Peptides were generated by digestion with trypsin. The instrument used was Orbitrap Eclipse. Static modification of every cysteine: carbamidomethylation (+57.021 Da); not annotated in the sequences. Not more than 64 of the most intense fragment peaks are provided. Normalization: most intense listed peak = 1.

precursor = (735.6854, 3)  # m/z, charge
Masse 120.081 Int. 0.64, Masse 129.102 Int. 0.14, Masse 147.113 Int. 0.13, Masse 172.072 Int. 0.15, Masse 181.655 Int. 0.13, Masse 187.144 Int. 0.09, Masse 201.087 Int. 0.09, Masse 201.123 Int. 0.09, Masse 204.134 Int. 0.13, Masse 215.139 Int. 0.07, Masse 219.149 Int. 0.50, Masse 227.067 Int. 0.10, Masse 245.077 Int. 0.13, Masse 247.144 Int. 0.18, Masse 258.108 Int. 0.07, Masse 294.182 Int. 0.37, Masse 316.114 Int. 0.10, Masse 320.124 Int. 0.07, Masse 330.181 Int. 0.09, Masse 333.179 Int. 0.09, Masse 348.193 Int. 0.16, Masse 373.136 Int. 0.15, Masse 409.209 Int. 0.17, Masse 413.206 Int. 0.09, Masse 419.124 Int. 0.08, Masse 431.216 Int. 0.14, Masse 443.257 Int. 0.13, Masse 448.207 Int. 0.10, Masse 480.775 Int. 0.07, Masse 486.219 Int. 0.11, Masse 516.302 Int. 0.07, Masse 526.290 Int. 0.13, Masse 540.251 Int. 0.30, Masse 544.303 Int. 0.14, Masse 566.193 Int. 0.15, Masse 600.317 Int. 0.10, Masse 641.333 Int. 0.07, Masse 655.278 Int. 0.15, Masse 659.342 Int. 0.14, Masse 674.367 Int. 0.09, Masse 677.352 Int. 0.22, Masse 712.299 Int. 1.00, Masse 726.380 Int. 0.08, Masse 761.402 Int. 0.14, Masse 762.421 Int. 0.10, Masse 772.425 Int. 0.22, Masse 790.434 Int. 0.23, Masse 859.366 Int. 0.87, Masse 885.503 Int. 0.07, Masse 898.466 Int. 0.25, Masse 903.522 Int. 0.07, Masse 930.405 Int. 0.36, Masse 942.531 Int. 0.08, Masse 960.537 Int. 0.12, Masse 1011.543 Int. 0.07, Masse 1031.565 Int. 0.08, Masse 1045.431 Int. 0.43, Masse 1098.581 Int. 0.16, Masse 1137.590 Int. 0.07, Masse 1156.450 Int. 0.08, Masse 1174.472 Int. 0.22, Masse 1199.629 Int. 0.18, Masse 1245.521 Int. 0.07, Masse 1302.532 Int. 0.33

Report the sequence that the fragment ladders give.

The precursor at m/z 735.6854 with charge 3+ has a neutral mass of 2204.034 Da.

y ions read from the C-terminal end; the starting point is water plus a proton (19.018):
y1 147.113: +128.095 = K
y2 294.182: +147.069 = F
y3 409.209: +115.027 = D
y4 540.251: +131.042 = M
y5 655.278: +115.027 = D
y6 712.299: +57.021 = G
y7 859.366: +147.067 = F
y8 930.405: +71.039 = A
y9 1045.431: +115.026 = D
y10 1174.472: +129.041 = E
y11 1245.521: +71.049 = A
y12 1302.532: +57.011 = G
Final y -> MH+: 902.51 = an unassigned stretch

Start at 1.007 (a proton) and follow the b series from the N-terminus:
b2 247.144: +246.137 = a gap that could be F + V
b3 348.193: +101.049 = T
b? 677.352: +329.159 = an unassigned stretch
b? 790.434: +113.082 = L/I
b? 903.522: +113.088 = L/I
b? 960.537: +57.015 = G

These steps get as far as {246.137}T{329.159}LLGAEDAFGDMDFK, leaving the gaps open. Leu and Ile weigh the same, so both are written L.

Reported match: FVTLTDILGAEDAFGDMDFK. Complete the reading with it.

246.137: FV, 246.137 by calculation
329.159: LTD, 329.159 by calculation
Peptide mass: 2204.035 Da (calculated).

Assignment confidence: 99%
What each peak is:
120.08: Imm-F
129.10: y1-H2O
147.11: y1
187.14: int TL-CO
201.09: int AE
201.12: int VT
215.14: int TL
219.15: a2
227.07: int ED-H2O
245.08: int ED
247.14: b2
258.11: int GAE
294.18: y2
316.11: int AED
320.12: int FGD
330.18: b3-H2O
348.19: b3
373.14: int GAED
409.21: y3
419.12: int GDMD
431.22: int TLTD
540.25: y4
655.28: y5
659.34: b6-H2O
677.35: b6
712.30: y6
772.43: b7-H2O
790.43: b7
859.37: y7
885.50: b8-H2O
903.52: b8
930.41: y8
942.53: b9-H2O
960.54: b9
1045.43: y9
1174.47: y10
1245.52: y11
1302.53: y12